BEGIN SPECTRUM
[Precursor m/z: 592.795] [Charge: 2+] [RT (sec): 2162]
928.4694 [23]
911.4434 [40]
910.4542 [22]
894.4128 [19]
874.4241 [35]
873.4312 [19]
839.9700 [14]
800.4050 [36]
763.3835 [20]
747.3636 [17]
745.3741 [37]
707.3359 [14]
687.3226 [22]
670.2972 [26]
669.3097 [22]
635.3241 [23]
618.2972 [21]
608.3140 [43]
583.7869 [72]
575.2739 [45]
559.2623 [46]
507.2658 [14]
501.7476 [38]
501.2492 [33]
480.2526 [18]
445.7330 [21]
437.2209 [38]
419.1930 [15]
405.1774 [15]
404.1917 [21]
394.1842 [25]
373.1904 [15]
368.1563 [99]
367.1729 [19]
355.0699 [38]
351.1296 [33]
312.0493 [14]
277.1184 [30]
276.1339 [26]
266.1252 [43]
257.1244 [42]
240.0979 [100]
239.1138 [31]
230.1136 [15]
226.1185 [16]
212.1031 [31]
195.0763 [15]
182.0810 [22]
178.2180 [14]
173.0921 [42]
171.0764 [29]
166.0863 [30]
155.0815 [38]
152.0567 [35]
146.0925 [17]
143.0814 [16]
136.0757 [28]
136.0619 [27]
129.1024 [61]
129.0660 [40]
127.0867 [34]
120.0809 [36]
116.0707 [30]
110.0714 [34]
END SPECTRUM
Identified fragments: 240.10 = b2-NH3 | 368.16 = b3-NH3 | 583.79 = prec-H2O^2 | 559.26 = y4 | 266.13 = internal-QH | 608.31 = b5-H2O | 257.12 = b2 | 911.44 = y7-NH3 | 437.22 = b7-H2O^2 | 501.75 = b8-H2O^2 iso1 | 745.37 = b6-H2O | 800.41 = y6 | 120.08 = Imm-F | 874.42 = b7-NH3 | 110.07 = Imm-H | 501.25 = b8-H2O^2 | 239.11 = b2-H2O | 277.12 = y2-NH3 | 166.09 = y1 | 670.30 = y5-NH3 | 276.13 = y2-H2O | 394.18 = internal-QHQ | 928.47 = y7 | 687.32 = y5 | 404.19 = y3-H2O | 763.38 = b6 | 873.43 = b7-H2O | 367.17 = b3-H2O | 480.25 = b4-H2O | 373.19 = b6-H2O^2 | 405.18 = y3-NH3 | 507.27 = internal-QLQH
Peptide candidates:
1) QQQLQHQQF (prob. 99%)
Mods: none; Elemental formula: C51H77N17O16; Intensity explained: 58%; Backbone bonds with an ion: 6 of 8; Protein: Serine/threonine-protein kinase/endoribonuclease IRE1 (ERN1, O75460); Protein positions: 471-479; Order not shown by the fragments: none

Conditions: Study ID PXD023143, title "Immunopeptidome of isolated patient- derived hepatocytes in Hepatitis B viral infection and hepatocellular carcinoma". The sample material stems from Homo sapiens. Experimental condition: extract: HLA-I bound peptides (immunoprecipitation). No enzymatic digestion preceded the measurement of these peptides. Instrument: Orbitrap Fusion Lumos; fragmentation: HCD.